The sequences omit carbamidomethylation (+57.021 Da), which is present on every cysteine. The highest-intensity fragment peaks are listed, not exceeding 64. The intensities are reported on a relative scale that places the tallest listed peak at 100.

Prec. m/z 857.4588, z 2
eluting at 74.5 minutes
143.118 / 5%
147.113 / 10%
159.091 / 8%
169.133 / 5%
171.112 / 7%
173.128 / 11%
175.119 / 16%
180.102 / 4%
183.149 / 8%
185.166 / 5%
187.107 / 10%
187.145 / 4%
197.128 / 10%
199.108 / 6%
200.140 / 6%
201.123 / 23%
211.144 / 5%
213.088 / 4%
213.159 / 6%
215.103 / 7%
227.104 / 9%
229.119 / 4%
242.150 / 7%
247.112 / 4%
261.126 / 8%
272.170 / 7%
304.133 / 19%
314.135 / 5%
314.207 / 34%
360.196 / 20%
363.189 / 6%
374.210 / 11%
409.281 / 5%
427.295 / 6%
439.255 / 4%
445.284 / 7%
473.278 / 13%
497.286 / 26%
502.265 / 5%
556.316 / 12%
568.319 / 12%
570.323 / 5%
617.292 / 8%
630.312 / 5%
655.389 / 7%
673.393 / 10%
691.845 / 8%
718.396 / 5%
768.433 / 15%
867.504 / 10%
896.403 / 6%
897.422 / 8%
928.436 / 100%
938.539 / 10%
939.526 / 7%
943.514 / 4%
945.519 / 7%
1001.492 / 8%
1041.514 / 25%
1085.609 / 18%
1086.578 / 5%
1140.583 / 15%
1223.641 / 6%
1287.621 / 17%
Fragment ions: 175.12 y1 +R | 272.17 y2 +P | 502.27 y4 +ET | 617.29 y5 +D | 928.44 y8 +PVD | 1041.51 y9 +I | 1140.58 y10 +V | 1287.62 y11 +M[Oxidation] | 201.12 b2 +TV | 314.21 b3 +L | 427.30 b4 +I | 673.39 b6 +M[Oxidation]V | 691.85 y12-18^2+ | 409.28 b4-18 | 556.32 b5-18 | 655.39 b6-18 | 173.13 a2 | 169.13 PV-28 internal | 171.11 TP-28 internal | 183.15 IP-28 internal | 185.17 VL-28 internal | 187.11 VD-28 internal | 197.13 PV internal | 199.11 TP internal | 211.14 IP internal | 213.16 VL internal | 215.10 VD internal | 247.11 M[Oxidation]V internal | 261.13 IM[Oxidation] internal | 360.20 IM[Oxidation]V internal | 374.21 LIM[Oxidation] internal | 473.28 VLIM[Oxidation] internal
Candidate: TVLIM[Oxidation]VIPVDDETPR
Posterior probability: 99%
Alternative assignments: none in contention
PTMs: oxidation on M5
Elemental formula: C75H128N18O25S
Source protein: FRAS1-related extracellular matrix protein 2 (FREM2, F1MFH3)
Protein positions: 1291-1305
Observed mass: 1712.903 Da
Order not shown by the fragments: T1-V2, P8-D10, E12-T13
Likely also present: SSGPTSLFAVTVAPPGAR [z=2] - 497.29 y5 | 568.32 y6 | 630.31 b7 | 768.43 y8 | 867.50 y9 | 938.54 y10 | 1085.61 y11

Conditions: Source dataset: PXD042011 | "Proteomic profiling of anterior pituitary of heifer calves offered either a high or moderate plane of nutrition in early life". The sample was sourced from Bos taurus. Protein digestion was performed with trypsin. Acquisition details: instrument Q Exactive HF, fragmentation HCD.